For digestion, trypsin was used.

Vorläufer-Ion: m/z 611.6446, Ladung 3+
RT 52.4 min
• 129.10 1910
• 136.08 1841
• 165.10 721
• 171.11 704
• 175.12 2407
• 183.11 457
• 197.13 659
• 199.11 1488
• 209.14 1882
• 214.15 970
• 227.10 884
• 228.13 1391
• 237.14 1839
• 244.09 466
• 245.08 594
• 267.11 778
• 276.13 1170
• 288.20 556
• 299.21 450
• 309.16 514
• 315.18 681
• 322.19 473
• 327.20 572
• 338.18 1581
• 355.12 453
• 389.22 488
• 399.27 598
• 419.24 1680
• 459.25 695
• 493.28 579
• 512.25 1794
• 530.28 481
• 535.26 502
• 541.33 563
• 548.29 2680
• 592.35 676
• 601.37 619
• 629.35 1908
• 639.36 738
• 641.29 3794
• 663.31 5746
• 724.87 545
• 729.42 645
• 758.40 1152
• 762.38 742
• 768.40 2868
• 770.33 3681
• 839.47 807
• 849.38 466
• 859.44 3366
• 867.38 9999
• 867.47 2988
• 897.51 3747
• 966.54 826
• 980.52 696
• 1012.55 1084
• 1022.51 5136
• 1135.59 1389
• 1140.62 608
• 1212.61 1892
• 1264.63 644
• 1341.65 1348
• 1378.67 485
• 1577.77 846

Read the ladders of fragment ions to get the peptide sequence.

The 3+ precursor at m/z 611.6446 corresponds to a neutral mass of 1831.912 Da.

Stepping through the y ions from the C-terminus, beginning from water plus a proton (19.018):
y1 175.12: +156.10 = R
y2 338.18: +163.06 = Y
y4 512.25: +174.07 = possibly S + S
y5 641.29: +129.04 = E
y6 770.33: +129.04 = E
y7 867.38: +97.05 = P
What remains between the final y ion and the whole peptide (MH+)? 965.54 = a gap that this step does not resolve

Reading from the N-terminal end, the b series starts at a proton (1.007):
b2 276.13: +275.12 = a gap that could be F + Q, or K + M(+15.99)
b3 389.22: +113.09 = L/I
b5 639.36: +250.14 = a gap that could be H + L/I
b6 768.40: +129.04 = E
b7 867.47: +99.07 = V
b8 966.54: +99.07 = V

From these steps alone: {275.12}L{250.14}EVVPEE{174.07}YR. Mass does not tell L from I, so L stands for either.

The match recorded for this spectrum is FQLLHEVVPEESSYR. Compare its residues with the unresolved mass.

FQ weighs 275.127, for the gap of 275.12.
LH weighs 250.143, for the gap of 250.14.
SS weighs 174.064, for the gap of 174.07.
Whole peptide: calculated 1831.910 Da, measured 1831.912.

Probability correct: 0.99
Marked peaks: {"immonium Y": 136.08, "y(1)": 175.12, "b(2)": 276.13, "y(2)": 338.18, "b(3)": 389.22, "int. LLHE": 493.28, "y(4)": 512.25, "b(5)": 639.36, "y(5)": 641.29, "b(6)": 768.40, "y(6)": 770.33, "a(7)": 839.47, "y(7)-H2O": 849.38, "y(7)": 867.38, "b(7)": 867.47, "b(8)": 966.54}
Probable co-eluting peptide: IGGVQNEIYTEGLHFR/3 at m/z 611.65, with b(2) 171.11, b(3) 228.13, y(2) 322.19, b(4) 327.20, y(3) 459.25, y(5) 629.35, y(6) 758.40, y(7) 859.44, y(8) 1022.51, y(9) 1135.59, y(10) 1264.63, y(11) 1378.67